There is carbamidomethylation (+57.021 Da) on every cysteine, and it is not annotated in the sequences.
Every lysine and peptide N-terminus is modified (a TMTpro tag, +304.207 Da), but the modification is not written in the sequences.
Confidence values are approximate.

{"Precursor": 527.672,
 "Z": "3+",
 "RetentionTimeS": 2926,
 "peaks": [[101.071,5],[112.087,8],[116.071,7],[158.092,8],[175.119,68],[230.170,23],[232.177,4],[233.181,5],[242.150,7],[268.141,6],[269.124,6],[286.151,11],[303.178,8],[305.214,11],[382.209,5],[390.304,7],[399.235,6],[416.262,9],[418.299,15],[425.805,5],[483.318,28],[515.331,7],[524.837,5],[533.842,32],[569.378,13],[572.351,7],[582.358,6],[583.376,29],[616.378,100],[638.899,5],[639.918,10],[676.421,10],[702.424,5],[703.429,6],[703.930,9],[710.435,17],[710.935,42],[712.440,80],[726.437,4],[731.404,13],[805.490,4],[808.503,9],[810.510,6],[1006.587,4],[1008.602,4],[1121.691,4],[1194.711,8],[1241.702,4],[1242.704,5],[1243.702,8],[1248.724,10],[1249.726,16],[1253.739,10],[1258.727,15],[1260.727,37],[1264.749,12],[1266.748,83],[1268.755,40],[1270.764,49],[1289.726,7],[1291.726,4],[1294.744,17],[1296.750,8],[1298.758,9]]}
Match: IKDTVLQR
Match probability: 0.99
PTMs: only the fixed ones
Formula: C58[13C]14H127N15[15N]4O19
Monoisotopic mass: 1579.9907 Da
Share of listed intensity explained: 38%
Bonds covered: 7 of 7
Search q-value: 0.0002
From protein: Trifunctional purine biosynthetic protein adenosine-3 (GART, P22102)
Protein positions: 250-257
Taxon: Homo sapiens
Order not fixed by the main ion series: none
Peak annotations: 101.07 imm Q, 112.09 imm R-NH3, 158.09 y1-NH3, 175.12 y1, 286.15 y2-NH3, 303.18 y2, 305.21 cleaved tag, 390.30 a1, 399.24 y3-NH3, 416.26 y3, 418.30 b1, 425.81 b2++, 483.32 b3++, 515.33 y4, 524.84 b4-H2O++, 533.84 b4++, 582.36 y7++, 583.38 b5++, 616.38 y5, 639.92 b6++, 731.40 y6

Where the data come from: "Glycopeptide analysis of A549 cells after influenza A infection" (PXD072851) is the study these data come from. Experimental condition: organism: Homo sapiens; influenza A virus; strain: A549; material: cells; fraction: F14. Protease used: trypsin. These are HCD spectra.